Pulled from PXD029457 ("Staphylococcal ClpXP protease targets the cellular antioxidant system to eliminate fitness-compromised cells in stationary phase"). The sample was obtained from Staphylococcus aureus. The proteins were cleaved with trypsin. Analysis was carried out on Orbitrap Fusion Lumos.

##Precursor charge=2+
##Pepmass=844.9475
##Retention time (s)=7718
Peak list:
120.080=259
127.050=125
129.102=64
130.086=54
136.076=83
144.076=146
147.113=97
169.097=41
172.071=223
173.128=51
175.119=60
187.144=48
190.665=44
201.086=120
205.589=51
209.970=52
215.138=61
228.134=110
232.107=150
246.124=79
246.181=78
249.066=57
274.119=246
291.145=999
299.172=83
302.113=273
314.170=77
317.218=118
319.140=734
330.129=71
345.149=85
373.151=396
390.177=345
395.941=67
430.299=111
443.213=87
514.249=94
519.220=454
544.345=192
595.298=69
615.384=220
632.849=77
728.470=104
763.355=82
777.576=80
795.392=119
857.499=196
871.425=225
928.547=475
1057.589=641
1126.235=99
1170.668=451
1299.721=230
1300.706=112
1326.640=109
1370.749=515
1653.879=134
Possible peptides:
  (cam)-NFAEIEAEIANLAVK (leaning)
Fragment assignments: 120.080 immonium F; 129.102 y1-H2O; 130.086 y1-NH3; 144.076 a1; 147.113 y1; 172.071 b1; 201.086 int(AE); 228.134 int(NL); 246.181 y2; 291.145 a2; 299.172 int(IAN); 302.113 b2-NH3; 314.170 int(AEI); 317.218 y3; 319.140 b2; 330.129 int(EAE); 373.151 b3-NH3; 390.177 b3; 430.299 y4; 443.213 int(AEIE); 519.220 b4; 544.345 y5; 615.384 y6; 728.470 y7; 857.499 y8; 928.547 y9; 1057.589 y10; 1170.668 y11; 1299.721 y12; 1370.749 y13